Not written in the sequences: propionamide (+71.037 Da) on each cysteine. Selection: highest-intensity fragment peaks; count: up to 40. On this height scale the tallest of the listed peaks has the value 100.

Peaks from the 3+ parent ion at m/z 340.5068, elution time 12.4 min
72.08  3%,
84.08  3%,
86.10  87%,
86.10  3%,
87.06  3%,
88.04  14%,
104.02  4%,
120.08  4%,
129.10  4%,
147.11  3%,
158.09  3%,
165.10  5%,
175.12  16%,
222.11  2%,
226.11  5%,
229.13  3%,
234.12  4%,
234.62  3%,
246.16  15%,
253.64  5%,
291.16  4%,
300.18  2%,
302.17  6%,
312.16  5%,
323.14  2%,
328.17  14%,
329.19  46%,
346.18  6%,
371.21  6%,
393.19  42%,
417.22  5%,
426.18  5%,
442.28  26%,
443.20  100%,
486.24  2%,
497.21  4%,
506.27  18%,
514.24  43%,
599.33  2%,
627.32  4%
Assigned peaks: {"175.12": "y1", "246.16": "y2", "393.19": "y3", "506.27": "y4", "253.64": "y4++", "328.17": "b3", "443.20": "b4", "222.11": "b4++", "514.24": "b5", "627.32": "b6", "158.09": "y1-NH3", "229.13": "y2-NH3", "329.19": "y3-CH4SO", "442.28": "y4-CH4SO", "426.18": "b4-NH3", "497.21": "b5-NH3", "300.18": "a3", "486.24": "a5", "599.33": "a6", "86.10": "imm(L/I)", "87.06": "imm(N)", "88.04": "imm(D)"}
Best match: RGNDAIM[Oxidation]AR
Assignment confidence: 0.99
PTMs: oxidation on M7
Chemical formula: C39H70N16O14S
Error: +0.7 ppm
Bond coverage: 6 of 8
Organism: Bos taurus

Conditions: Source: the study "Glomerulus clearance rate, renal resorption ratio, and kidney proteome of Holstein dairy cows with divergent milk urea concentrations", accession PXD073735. The analysed material came from Bos taurus. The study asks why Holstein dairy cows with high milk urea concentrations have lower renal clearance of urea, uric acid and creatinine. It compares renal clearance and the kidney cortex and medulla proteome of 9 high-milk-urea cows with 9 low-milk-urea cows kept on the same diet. Conditions of this sample: strain: German Holstein; material: kidney cortex and medulla; medium: total mixed ration, 15% crude protein. The proteins underwent trypsin digestion. Measurements were performed with Q Exactive HF as the instrument.